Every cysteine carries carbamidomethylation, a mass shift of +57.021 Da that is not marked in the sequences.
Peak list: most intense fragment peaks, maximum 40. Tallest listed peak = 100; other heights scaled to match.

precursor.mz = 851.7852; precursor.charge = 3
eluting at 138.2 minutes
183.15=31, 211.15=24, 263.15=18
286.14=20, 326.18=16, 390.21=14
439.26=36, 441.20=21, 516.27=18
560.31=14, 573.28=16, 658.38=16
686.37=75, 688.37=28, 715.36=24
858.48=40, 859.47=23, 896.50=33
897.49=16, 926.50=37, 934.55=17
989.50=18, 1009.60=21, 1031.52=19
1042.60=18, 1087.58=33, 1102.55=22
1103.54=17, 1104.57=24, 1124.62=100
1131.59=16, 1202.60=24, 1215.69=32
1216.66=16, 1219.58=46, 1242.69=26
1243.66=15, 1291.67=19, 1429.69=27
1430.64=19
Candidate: RFPDGIPLLDPIDDMGIQDQGLK [0.90]
Modifications: none
Chemical formula: C113H181N29O36S
Mass error: +15.4 ppm
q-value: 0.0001
Protein: Exosome RNA helicase MTR4 (MTREX, P42285)
Protein positions: 769-791
Organism: Homo sapiens
Assigned peaks:
560.31,y5
688.37,y6
858.48,y8
989.50,y9
1104.57,y10
1219.58,y11
1429.69,y13
715.36,y13^2
516.27,b4
573.28,b5
686.37,b6
896.50,b8
1009.60,b9
1124.62,b10
658.38,a6
183.15,int IP-CO
211.15,int IP
286.14,int DGI
326.18,int LDP
439.26,int PLLD

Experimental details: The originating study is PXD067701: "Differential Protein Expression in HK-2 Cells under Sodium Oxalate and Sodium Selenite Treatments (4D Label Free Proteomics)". Taxon: Homo sapiens. Sample conditions: strain: HK-2; material: cells. Protease used: trypsin. Fragmentation: HCD; instrument: Q Exactive.